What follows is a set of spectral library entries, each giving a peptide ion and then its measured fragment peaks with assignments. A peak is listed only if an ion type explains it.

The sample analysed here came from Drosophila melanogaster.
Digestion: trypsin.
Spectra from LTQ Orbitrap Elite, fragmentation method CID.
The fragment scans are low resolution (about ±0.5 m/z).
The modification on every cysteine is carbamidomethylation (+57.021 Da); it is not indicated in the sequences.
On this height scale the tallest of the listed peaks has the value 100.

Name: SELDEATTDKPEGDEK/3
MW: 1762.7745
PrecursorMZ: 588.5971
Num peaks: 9
189.05 2 a2
217.12 3 b2
651.36 5 y12-H2O^2
660.33 7 y12^2
674.43 2 y6
718.11 24 y13^2
745.12 3 b14^2
765.46 3 y14-H2O^2
774.61 100 y14^2
Chance of being right: 99%

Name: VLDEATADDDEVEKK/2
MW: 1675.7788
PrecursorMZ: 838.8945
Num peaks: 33
275.38 5 y2
328.23 5 b3
429.42 9 a4
611.32 20 b6-H2O
632.51 21 y5
633.43 8 y5+i
666.52 38 y12-H2O^2
675.45 7 y12^2
700.45 6 b7
724.08 20 y13-H2O^2
732.95 66 y13^2
747.55 38 y6
748.46 20 y6+i
789.49 10 y14^2
862.57 53 y7
863.55 5 y7+i
977.51 66 y8
978.64 27 y8+i
1030.62 8 y9-H2O
1031.61 9 y9-NH3
1048.60 84 y9
1049.62 35 y9+i
1149.59 100 y10
1150.62 53 y10+i
1202.68 15 y11-H2O
1203.52 8 y11-H2O+i
1220.58 57 y11
1221.69 16 y11+i
1273.77 5 b12
1349.74 10 y12
1446.68 7 y13-H2O
1464.78 22 y13
1465.73 18 y13+i
Chance of being right: 99%

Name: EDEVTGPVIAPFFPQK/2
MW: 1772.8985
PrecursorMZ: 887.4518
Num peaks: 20
355.23 8 y3-NH3
372.54 21 y3
473.27 7 b4
574.53 35 b5
613.32 12 b6-H2O
631.42 15 b6
763.61 100 y6
809.61 16 b8-H2O
810.55 9 b8-H2O+i
827.69 12 b8
834.60 54 y7
947.73 26 y8
1011.71 13 b10
1029.75 10 y9-NH3
1046.78 8 y9
1143.92 53 y10
1144.81 40 y10+i
1200.85 31 y11
1301.98 27 y12
1402.96 14 b13
Chance of being right: 99%